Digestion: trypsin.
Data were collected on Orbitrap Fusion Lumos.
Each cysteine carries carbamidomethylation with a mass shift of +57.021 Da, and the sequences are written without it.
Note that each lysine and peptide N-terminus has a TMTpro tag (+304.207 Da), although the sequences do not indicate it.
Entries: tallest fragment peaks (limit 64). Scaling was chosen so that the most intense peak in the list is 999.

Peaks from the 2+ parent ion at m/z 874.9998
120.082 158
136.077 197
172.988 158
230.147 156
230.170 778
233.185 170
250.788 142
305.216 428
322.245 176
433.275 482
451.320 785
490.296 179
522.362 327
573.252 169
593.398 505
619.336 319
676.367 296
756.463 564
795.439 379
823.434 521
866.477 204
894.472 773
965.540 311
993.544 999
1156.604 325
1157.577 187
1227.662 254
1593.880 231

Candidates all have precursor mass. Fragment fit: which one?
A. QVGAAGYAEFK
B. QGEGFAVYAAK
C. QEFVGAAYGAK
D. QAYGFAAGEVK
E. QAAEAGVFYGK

Result: B, QGEGFAVYAAK. A count of matched b and y ions gives 2 for A, 12 for B, 3 for C, 2 for D and 2 for E.

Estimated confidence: 99%
What each peak is: 120.082 = imm(F), 136.077 = imm(Y), 305.216 = whole tag, 433.275 = b1, 451.320 = y1, 490.296 = b2, 522.362 = y2, 593.398 = y3, 619.336 = b3, 676.367 = b4, 756.463 = y4, 795.439 = a5, 823.434 = b5, 866.477 = precursor-NH3 2+, 894.472 = b6, 965.540 = a7, 993.544 = b7, 1156.604 = b8